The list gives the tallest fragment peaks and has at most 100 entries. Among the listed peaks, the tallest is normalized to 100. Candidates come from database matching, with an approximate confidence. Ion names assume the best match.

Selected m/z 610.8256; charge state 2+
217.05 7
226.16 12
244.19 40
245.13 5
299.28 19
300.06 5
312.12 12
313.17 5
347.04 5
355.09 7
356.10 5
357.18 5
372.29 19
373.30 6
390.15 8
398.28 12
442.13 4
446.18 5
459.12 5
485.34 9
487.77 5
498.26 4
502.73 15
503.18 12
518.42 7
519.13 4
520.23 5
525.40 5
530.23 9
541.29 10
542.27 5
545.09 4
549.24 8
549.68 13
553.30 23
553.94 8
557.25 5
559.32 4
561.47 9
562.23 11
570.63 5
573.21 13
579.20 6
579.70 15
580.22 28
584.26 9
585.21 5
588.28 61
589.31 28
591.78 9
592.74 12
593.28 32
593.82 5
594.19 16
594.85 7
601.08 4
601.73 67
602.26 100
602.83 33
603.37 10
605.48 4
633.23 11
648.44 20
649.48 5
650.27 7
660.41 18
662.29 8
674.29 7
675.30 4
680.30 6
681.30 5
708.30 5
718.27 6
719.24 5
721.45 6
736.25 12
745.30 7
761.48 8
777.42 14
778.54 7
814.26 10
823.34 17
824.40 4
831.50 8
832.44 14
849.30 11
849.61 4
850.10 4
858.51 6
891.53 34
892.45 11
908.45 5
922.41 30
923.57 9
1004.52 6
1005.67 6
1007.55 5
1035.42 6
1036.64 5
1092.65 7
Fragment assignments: 244.19: y2, 372.29: y3, 485.34: y4, 648.44: y5, 777.42: y6, 891.53: y7, 1004.52: y8, 502.73: y8^2, 553.30: y9^2, 217.05: b2, 573.21: b5, 736.25: b6, 849.30: b7, 226.16: y2-H2O, 312.12: b3-H2O, 718.27: b6-H2O, 831.50: b7-H2O, 832.44: b7-NH3, 708.30: a6, 602.26: prec-H2O^2, 373.30: y3 13C, 649.48: y5 13C, 778.54: y6 13C, 892.45: y7 13C
Shortlist:
* DTLNEYLKPK, probability 99%
Theoretical neutral mass: 1219.6449 Da
Precursor error: -6.7 ppm
Bond coverage: 8 of 9
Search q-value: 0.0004
Taxon: Prymnesium parvum
Order taken from the database: P9-K10

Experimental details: In terms of species, the sample is from Prymnesium parvum. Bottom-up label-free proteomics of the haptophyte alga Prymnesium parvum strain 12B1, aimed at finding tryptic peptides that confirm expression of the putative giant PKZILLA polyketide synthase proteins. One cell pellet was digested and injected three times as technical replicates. The sample: strain: 12B1; material: lyophilized cell pellet; extract: tryptic peptides (urea/SDS lysate). The protease used was trypsin. Mass spectrometer: Orbitrap Fusion. Fragmentation method: CID. Expect fragment mass errors of up to 0.5 m/z.